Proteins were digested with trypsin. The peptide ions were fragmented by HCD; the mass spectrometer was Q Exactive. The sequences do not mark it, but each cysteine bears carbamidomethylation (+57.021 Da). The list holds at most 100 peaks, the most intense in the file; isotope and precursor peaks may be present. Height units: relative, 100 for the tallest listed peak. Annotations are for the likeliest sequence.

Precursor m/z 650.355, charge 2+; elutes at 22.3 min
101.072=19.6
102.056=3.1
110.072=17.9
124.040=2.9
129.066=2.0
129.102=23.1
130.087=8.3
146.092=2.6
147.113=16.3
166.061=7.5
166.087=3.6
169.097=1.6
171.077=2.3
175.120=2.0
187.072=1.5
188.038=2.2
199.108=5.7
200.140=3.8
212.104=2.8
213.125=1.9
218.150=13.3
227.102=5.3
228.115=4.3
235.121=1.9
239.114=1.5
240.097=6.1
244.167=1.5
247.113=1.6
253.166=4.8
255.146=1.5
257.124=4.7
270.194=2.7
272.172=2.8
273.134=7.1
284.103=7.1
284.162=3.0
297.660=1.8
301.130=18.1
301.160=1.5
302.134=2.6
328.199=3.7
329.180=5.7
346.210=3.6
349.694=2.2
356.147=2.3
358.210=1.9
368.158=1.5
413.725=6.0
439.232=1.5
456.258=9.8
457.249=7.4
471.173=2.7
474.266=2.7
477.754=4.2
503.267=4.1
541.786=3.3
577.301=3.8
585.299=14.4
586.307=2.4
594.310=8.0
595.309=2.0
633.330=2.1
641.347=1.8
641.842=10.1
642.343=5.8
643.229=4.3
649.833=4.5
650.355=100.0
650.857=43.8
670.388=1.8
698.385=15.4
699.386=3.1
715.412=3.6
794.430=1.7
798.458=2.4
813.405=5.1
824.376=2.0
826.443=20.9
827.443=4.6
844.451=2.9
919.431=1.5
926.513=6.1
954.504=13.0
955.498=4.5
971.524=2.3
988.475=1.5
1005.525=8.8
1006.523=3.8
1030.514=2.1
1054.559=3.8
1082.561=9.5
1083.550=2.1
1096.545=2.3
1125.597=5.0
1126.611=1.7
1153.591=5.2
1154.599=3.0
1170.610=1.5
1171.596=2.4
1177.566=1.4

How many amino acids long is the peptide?
It has 11 residues.

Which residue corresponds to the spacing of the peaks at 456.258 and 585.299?
Here the gap is 129.041, a match for glutamate (E) with its residue mass of 129.043.

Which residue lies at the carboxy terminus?
K (lysine).

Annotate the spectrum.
[(101.07, "imm. Q"), (102.06, "imm. E"), (129.10, "y1-18"), (130.09, "y1-17"), (147.11, "y1"), (187.07, "AD internal"), (200.14, "y2-18"), (218.15, "y2"), (253.17, "b2-17"), (257.12, "QQ internal"), (270.19, "b2"), (328.20, "y3-18"), (329.18, "y3-17"), (346.21, "y3"), (349.69, "b6^2+"), (358.21, "y6^2+"), (413.73, "b7^2+"), (439.23, "b4-17"), (456.26, "b4"), (474.27, "y4"), (477.75, "b8^2+"), (541.79, "b9^2+"), (577.30, "b10^2+"), (585.30, "b5"), (586.31, "b5 13C"), (641.35, "precursor-18^2+"), (641.84, "precursor-17^2+"), (642.34, "precursor-17^2+ 13C"), (650.36, "precursor^2+"), (650.86, "precursor^2+ 13C"), (670.39, "a6"), (698.39, "b6"), (699.39, "b6 13C"), (715.41, "y6"), (826.44, "b7"), (827.44, "b7 13C"), (844.45, "y7"), (926.51, "a8"), (954.50, "b8"), (1030.51, "y9"), (1054.56, "a9"), (1082.56, "b9"), (1125.60, "a10"), (1153.59, "b10"), (1154.60, "b10 13C")]

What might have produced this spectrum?
LRADEIQQQAK
Match probability: 99%
Also possible: none

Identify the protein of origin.
Apolipoprotein A2 (APOA2, A0A8V1AEU3, Gallus gallus), residues 62 to 72.